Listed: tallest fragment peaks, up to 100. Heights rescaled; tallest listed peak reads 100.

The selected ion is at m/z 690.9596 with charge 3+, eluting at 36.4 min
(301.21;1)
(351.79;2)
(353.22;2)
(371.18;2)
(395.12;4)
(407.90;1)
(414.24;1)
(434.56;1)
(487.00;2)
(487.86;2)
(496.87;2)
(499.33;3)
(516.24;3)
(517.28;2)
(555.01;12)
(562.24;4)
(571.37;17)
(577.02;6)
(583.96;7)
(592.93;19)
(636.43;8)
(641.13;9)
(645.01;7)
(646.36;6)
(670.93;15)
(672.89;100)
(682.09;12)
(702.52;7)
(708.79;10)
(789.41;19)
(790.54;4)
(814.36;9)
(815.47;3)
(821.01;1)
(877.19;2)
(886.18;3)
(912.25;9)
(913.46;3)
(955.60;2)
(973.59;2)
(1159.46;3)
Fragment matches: {"y_8": 912.25, "b_4": 516.24, "b_5 +W": 702.52, "b_6 +S": 789.41, "b_9 +PSW": 1159.46, "y_8-H3PO4": 814.36, "b_8-H2O": 955.60, "b_9-H2O++": 571.37, "b_6 iso1": 790.54, "y_8-H3PO4 iso1": 815.47}
Leading candidate: [+229.1629]-AASGWSPSWPNDGDLS[+79.9663]D (confidence 85%)
Mods: a TMT 6/10/11-plex tag on the N-terminus and phosphorylation on S16
Error: -0.0 ppm
Matched intensity: 23%
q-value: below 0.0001
Taxon: Homo sapiens
Measured neutral mass: 2069.857 Da

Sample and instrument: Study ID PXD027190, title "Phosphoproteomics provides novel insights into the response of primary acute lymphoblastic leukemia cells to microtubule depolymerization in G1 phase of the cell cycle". The sample under study is from Homo sapiens. Conditions of this sample: strain: ALL-5 primary acute lymphoblastic leukemia cells; material: cells (G1 phase, elutriated); health: acute lymphoblastic leukemia; medium: Iscove's Modified Dulbecco's Medium with supplements; extract: phosphopeptide enriched (TiO2 and Fe-NTA). Proteins were cut into peptides with trypsin. The peptides were measured on Orbitrap Fusion Lumos. Fragment tolerance: 0.5 m/z.